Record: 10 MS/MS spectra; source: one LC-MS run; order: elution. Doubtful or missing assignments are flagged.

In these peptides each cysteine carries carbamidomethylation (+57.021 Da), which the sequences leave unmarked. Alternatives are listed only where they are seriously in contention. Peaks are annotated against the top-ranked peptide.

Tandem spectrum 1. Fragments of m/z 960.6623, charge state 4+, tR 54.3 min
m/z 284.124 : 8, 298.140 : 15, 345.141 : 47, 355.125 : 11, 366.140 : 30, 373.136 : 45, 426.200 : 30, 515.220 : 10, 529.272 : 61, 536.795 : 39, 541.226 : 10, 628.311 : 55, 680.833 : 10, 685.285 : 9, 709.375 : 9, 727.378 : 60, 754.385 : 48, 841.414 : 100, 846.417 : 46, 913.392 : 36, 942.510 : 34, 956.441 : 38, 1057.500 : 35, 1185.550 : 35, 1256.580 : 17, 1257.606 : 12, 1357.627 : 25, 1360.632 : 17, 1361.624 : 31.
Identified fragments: y4+ at 529.272, y6+ at 754.385, y7+ at 841.414, y8+ at 956.441, y9+ at 1057.500, y10+ at 1185.550, y11+ at 1256.580, y12+ at 1357.627, b4+ at 373.136, b6+ at 541.226, b4-H2O+ at 355.125, a4+ at 345.141, GEP internal at 284.124, EPA internal at 298.140, PAEQ internal at 426.200
Proposed peptides:
  GEGEPAEQSGDLDAHCGGVDGEGKETAQTDSPQPQER at M+1 | fairly high
  GEGEPAEQ[Deamidated]SGDLDAHCGGVDGEGKETAQTDSPQPQER | very low
Chemical formula: C152H236N48O67S | Share of listed intensity explained: 57% | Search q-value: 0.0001 | Organism: Mus musculus | Order not fixed by the main ion series: G1-E4, P5-A6, E7-E25, P32-Q33, P34-R37

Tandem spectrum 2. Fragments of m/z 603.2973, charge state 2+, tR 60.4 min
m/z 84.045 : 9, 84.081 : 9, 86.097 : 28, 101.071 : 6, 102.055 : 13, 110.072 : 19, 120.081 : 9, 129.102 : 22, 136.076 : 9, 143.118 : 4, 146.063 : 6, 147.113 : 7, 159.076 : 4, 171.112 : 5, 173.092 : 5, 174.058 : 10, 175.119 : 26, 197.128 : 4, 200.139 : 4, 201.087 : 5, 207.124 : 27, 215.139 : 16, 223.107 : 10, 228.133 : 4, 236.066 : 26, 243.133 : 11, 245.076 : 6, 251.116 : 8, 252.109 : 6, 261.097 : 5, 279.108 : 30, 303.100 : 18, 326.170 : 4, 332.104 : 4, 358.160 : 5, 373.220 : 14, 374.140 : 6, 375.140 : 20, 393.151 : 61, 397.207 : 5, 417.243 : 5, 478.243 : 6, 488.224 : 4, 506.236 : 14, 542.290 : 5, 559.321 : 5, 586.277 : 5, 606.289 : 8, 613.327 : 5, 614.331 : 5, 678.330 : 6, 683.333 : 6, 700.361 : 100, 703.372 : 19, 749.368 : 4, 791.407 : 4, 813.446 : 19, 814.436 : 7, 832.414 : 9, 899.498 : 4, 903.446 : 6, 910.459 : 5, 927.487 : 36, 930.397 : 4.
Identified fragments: y1+ at 175.119, y3+ at 417.243, y6+ at 700.361, y7+ at 813.446, y8+ at 927.487, b2+ at 279.108, b3+ at 393.151, b4+ at 506.236, y5-NH3+ at 586.277, y6-NH3+ at 683.333, y8-NH3+ at 910.459, b2-H2O+ at 261.097, b3-H2O+ at 375.140, b4-H2O+ at 488.224, a2+ at 251.116, a4+ at 478.243, NI-CO internal at 200.139, EL-CO internal at 215.139, NI internal at 228.133, EL internal at 243.133, HN internal at 252.109, IPGE internal at 397.207, Imm-E-H2O at 84.045, Imm-L/I at 86.097, Imm-E at 102.055, Imm-H at 110.072
Proposed peptides:
  [Delta:H(2)C(2)]-DHNIPGELER | medium

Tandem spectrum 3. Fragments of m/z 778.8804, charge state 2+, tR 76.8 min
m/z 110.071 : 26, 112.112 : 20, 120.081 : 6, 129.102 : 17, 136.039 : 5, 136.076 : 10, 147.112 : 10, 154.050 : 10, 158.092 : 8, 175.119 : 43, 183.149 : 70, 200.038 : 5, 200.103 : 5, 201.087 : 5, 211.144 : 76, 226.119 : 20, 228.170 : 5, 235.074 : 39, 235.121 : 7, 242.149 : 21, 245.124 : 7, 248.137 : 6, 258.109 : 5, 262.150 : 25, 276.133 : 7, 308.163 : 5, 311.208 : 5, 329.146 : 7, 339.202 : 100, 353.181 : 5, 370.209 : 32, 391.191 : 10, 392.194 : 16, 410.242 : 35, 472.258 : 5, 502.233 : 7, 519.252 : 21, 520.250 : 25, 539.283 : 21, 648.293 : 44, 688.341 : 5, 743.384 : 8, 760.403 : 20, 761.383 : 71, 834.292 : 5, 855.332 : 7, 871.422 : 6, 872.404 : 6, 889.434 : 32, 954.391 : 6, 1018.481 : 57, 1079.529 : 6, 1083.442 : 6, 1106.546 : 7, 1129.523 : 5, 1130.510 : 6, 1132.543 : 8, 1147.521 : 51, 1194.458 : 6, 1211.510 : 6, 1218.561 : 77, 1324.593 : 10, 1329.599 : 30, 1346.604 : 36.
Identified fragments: y1+ at 175.119, y2+ at 262.150, y3+ at 391.191, y4+ at 519.252, y5+ at 648.293, y6+ at 761.383, y7+ at 889.434, y8+ at 1018.481, y9+ at 1147.521, y10+ at 1218.561, y11+ at 1346.604, b2+ at 211.144, b3+ at 339.202, b4+ at 410.242, b5+ at 539.283, y1-NH3+ at 158.092, y2-NH3+ at 245.124, y7-H2O+ at 871.422, y7-NH3+ at 872.404, y9-H2O+ at 1129.523, y11-NH3+ at 1329.599, a1+ at 112.112, a2+ at 183.149, a3+ at 311.208, AQ internal at 200.103, AE internal at 201.087, QL internal at 242.149, EQ internal at 258.109, QAE internal at 329.146
Proposed peptides:
  [Delta:H(2)C(2)]-LAQAEEQLEQESR | fairly high
Share of listed intensity explained: 71% | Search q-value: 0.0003 | Organism: Mus musculus | Order not fixed by the main ion series: L1-A2

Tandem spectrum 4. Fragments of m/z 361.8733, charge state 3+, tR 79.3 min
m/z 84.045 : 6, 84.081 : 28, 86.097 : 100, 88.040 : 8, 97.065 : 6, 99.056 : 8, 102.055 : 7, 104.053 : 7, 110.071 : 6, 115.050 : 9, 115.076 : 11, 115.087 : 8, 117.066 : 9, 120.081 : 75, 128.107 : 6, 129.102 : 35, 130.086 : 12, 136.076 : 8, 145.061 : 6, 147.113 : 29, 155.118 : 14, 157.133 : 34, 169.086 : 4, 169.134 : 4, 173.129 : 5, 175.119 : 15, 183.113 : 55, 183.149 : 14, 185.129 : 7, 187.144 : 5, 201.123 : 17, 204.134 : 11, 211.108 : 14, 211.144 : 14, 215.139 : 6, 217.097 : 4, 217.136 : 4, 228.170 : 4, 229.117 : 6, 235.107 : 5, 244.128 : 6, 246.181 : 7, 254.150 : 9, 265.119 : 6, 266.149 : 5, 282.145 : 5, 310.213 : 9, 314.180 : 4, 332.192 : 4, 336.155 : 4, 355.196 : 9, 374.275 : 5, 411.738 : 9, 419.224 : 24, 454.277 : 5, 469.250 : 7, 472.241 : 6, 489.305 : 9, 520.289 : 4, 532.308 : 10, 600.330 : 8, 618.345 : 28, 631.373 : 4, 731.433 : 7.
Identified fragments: y1+ at 147.113, y2+ at 246.181, y3+ at 374.275, y4+ at 489.305, y5+ at 618.345, y6+ at 731.433, b2+ at 211.108, b3+ at 282.145, b9++ at 469.250, y1-H2O+ at 129.102, y1-NH3+ at 130.086, y2-H2O+ at 228.170, y5-H2O+ at 600.330, a2+ at 183.113, a3+ at 254.150, EDKV internal at 472.241, Imm-E-H2O at 84.045, Imm-K-NH3 at 84.081, Imm-L/I at 86.097, Imm-D at 88.040, Imm-E at 102.055
Proposed peptides:
  D[Dehydrated]LAALEDKVK | fairly high
Chemical formula: C48H82N12O16 | Share of listed intensity explained: 47% | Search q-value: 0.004 | Organism: Mus musculus | Order not fixed by the main ion series: D1-L2

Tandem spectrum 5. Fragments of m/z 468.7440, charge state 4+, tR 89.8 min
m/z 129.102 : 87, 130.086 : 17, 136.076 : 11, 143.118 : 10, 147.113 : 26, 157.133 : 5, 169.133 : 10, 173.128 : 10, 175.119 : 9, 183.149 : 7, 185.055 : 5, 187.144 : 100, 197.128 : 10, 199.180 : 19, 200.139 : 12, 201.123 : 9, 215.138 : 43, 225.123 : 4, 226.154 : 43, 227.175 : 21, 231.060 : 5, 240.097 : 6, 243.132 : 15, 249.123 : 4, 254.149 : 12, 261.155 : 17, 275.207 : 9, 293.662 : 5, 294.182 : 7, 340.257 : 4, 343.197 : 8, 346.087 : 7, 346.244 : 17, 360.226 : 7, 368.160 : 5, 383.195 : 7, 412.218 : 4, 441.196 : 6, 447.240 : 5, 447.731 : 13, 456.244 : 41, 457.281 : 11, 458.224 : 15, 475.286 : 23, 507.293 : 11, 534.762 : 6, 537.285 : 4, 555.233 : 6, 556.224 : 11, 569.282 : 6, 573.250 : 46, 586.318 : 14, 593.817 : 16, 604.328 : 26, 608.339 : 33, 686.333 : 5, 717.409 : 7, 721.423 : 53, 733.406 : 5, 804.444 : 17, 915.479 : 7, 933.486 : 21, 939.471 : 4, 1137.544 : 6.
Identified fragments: y1+ at 147.113, y2+ at 275.207, y3+ at 346.244, y4+ at 475.286, y5+ at 604.328, y6+ at 717.409, y7+ at 804.444, y8+ at 933.486, y11++ at 593.817, y14++++ at 383.195, b3+ at 343.197, b4+ at 458.224, b5+ at 573.250, b6+ at 686.333, b9+ at 939.471, b10++ at 534.762, y1-H2O+ at 129.102, y1-NH3+ at 130.086, y4-H2O+ at 457.281, y5-H2O+ at 586.318, y5-H2O++ at 293.662, y8-H2O+ at 915.479, b4-NH3+ at 441.196, b5-NH3+ at 556.224, b11-H2O+ at 1137.544, LGT[Dehydrated] internal at 254.149, DDD internal at 346.087
Proposed peptides:
  KVDDDLGT[Dehydrated]IESLEEAKK | fairly high
Chemical formula: C80H134N20O31 | Share of listed intensity explained: 43% | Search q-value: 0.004 | Organism: Mus musculus | Order not fixed by the main ion series: K1-D3, G7-I9

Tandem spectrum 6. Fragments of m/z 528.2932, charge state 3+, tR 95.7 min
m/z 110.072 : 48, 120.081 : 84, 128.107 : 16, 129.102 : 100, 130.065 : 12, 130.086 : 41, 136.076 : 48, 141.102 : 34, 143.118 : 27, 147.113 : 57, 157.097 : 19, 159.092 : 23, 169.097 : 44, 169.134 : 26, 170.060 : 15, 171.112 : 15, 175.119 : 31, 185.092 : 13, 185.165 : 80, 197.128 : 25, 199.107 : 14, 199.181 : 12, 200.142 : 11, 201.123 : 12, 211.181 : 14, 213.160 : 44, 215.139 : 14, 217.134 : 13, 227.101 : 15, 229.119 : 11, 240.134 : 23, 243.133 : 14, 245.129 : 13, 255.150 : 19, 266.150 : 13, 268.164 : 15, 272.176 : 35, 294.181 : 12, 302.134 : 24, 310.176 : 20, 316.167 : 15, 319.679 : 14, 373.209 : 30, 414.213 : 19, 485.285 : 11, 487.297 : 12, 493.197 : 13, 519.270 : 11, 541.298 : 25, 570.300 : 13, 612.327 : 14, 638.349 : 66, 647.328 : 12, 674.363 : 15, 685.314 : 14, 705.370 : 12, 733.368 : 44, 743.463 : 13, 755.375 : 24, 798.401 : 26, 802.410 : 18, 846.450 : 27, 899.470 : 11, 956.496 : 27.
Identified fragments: y1+ at 147.113, y3+ at 373.209, y5+ at 541.298, y6+ at 638.349, y6++ at 319.679, b3+ at 414.213, b5+ at 570.300, b6+ at 733.368, b7+ at 846.450, y1-H2O+ at 129.102, y1-NH3+ at 130.086, a6+ at 705.370, PPA internal at 266.150, VPP internal at 294.181, Imm-H at 110.072, Imm-Y at 136.076
Proposed peptides:
  YLHVGYIVPPAPEK | fairly high
Chemical formula: C77H115N17O19 | Share of listed intensity explained: 36% | Order not fixed by the main ion series: Y1-H3, V4-G5, P10-A11, P12-E13

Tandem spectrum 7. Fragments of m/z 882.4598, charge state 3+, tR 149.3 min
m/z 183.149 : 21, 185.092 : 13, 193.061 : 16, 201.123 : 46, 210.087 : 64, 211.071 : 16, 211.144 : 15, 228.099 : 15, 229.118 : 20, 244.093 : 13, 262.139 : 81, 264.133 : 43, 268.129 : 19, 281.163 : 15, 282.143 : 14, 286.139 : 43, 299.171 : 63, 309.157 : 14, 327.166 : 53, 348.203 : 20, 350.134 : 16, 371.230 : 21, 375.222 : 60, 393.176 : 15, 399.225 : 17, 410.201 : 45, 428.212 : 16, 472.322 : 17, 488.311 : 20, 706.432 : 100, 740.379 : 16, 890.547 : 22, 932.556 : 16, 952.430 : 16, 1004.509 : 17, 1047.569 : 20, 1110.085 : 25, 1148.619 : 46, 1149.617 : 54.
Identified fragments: y2+ at 262.139, y3+ at 375.222, y4+ at 488.311, y8+ at 932.556, y9+ at 1047.569, y10+ at 1148.619, y18++ at 1004.509, b2+ at 228.099, b3+ at 327.166, b4+ at 428.212, b2-H2O+ at 210.087, b2-NH3+ at 211.071, b3-H2O+ at 309.157, b4-H2O+ at 410.201, b14-H2O++ at 740.379, a3+ at 299.171, PL-CO internal at 183.149, VT internal at 201.123, PL internal at 211.144, LD internal at 229.118, PLH internal at 348.203, y10+ 13C at 1149.617
Proposed peptides:
  [Acetyl]-QGVTPLHLASQEGHTDMVTLLLDK | very low

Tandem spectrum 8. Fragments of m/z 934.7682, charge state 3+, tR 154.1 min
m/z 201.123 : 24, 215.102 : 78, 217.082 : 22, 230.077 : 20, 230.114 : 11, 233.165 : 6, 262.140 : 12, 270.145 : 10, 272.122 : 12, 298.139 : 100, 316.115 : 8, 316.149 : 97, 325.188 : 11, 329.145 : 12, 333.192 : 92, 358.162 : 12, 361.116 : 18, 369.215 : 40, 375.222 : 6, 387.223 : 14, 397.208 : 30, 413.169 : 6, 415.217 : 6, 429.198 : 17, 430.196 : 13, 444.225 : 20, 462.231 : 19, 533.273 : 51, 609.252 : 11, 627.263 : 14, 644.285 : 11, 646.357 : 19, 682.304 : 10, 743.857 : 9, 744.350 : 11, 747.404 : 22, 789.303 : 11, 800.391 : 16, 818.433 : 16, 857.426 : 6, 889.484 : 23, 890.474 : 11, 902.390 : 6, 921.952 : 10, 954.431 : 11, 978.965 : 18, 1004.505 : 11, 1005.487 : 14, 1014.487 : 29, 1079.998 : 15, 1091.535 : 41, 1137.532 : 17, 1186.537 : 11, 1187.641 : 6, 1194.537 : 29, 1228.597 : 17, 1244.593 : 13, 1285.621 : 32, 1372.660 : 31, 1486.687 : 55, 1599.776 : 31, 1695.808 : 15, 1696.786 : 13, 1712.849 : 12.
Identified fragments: y2+ at 333.192, y3+ at 462.231, y4+ at 533.273, y5+ at 646.357, y6+ at 747.404, y7+ at 818.433, y8+ at 889.484, y9+ at 1004.505, y10+ at 1091.535, y11+ at 1228.597, y12+ at 1285.621, y13+ at 1372.660, y14+ at 1486.687, y14++ at 743.857, y15+ at 1599.776, y15++ at 800.391, y16+ at 1712.849, y18++ at 978.965, y19++ at 1014.487, y20++ at 1079.998, y21++ at 1137.532, y22++ at 1194.537, b2+ at 215.102, b3+ at 316.149, b4+ at 415.217, b6+ at 644.285, y3-H2O+ at 444.225, y16-NH3+ at 1695.808, y19-H2O++ at 1005.487, b3-H2O+ at 298.139, b4-H2O+ at 397.208, b6-NH3+ at 627.263, a4+ at 387.223, TV internal at 201.123, DT internal at 217.082, NN[Deamidated] internal at 230.077, ADE internal at 316.115, VNN[Deamidated] internal at 329.145, DEL internal at 358.162, NN[Deamidated]M internal at 361.116, ADEL internal at 429.198, DTVN internal at 430.196
Proposed peptides:
  VDTVNN[Deamidated]MADELINSGHSDAATIAEWK | fairly high
  VDTVN[Deamidated]NMADELINSGHSDAATIAEWK | very low
Chemical formula: C118H184N32O45S | Share of listed intensity explained: 82% | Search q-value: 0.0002 | Organism: Mus musculus | Order not fixed by the main ion series: V1-D2, D9-E10, W25-K26

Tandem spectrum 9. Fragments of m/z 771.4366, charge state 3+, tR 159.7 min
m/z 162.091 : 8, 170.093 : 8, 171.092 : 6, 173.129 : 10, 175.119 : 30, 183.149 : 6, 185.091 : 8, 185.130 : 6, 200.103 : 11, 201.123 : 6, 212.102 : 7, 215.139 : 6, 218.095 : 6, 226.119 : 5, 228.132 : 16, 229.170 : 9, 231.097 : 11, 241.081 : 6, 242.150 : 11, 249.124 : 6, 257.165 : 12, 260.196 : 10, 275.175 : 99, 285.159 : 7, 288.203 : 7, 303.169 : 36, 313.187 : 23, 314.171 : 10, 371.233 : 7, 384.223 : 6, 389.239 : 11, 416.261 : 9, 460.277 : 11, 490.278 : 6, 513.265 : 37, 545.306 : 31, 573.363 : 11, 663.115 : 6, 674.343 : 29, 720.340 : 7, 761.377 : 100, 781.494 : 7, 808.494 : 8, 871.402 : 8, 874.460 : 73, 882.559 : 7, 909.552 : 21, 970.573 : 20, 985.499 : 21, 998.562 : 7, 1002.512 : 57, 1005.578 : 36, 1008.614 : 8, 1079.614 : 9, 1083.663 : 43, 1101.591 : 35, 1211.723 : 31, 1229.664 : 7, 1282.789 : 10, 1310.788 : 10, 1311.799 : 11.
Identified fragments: y1+ at 175.119, y2+ at 288.203, y3+ at 416.261, y4+ at 545.306, y5+ at 674.343, y6+ at 761.377, y7+ at 874.460, y8+ at 1002.512, y9+ at 1101.591, y10+ at 1229.664, y17++ at 1005.578, b2+ at 303.169, b8+ at 970.573, b9+ at 1083.663, b10+ at 1211.723, b11+ at 1310.788, y8-NH3+ at 985.499, b2-H2O+ at 285.159, a2+ at 275.175, a11+ at 1282.789, TV-CO internal at 173.129, TV internal at 201.123, IQ internal at 242.150, FT internal at 249.124, b11+ 13C at 1311.799
Proposed peptides:
  [Acetyl]-LFTTVRPLIQVQLSEEQIR | medium

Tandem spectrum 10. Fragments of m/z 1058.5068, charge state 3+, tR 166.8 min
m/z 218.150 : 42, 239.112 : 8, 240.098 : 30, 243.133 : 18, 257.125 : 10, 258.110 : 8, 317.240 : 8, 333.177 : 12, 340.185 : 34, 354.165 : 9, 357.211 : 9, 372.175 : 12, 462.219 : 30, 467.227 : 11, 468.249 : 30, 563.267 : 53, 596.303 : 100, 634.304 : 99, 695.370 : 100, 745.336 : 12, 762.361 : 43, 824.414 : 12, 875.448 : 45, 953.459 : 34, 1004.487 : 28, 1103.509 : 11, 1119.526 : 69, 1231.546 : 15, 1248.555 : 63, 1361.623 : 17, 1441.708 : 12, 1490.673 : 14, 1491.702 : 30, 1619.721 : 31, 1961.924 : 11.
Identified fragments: y2+ at 218.150, y3+ at 333.177, y4+ at 462.219, y5+ at 563.267, y6+ at 634.304, y7+ at 762.361, y8+ at 875.448, y9+ at 1004.487, y10+ at 1119.526, y11+ at 1248.555, y12+ at 1361.623, y13+ at 1490.673, y14+ at 1619.721, y17+ at 1961.924, b3+ at 340.185, b4+ at 468.249, b5+ at 596.303, b6+ at 695.370, b7+ at 824.414, b8+ at 953.459, b12+ at 1441.708, y7-NH3+ at 745.336, y11-NH3+ at 1231.546, EQ-H2O internal at 240.098, LE internal at 243.133, QQ internal at 257.125, EQ internal at 258.110, LEE-H2O internal at 354.165, LEE internal at 372.175
Proposed peptides:
  [Delta:H(2)C(2)]-ALEQQVEEMKTQLEELEDELQATEDAK | fairly high
Share of listed intensity explained: 93% | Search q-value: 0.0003 | Organism: Mus musculus | Order not fixed by the main ion series: A1-E3, M9-K10, T11-Q12, A26-K27

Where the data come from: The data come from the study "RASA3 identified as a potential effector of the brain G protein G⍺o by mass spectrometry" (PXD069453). The sample under study is from Mus musculus. Experimental condition: material: whole brain lysate immunoprecipitate; treatment: control IgG IP; extract: gel plug in-gel tryptic digest. Proteolysis: trypsin. Acquired on Q Exactive Plus.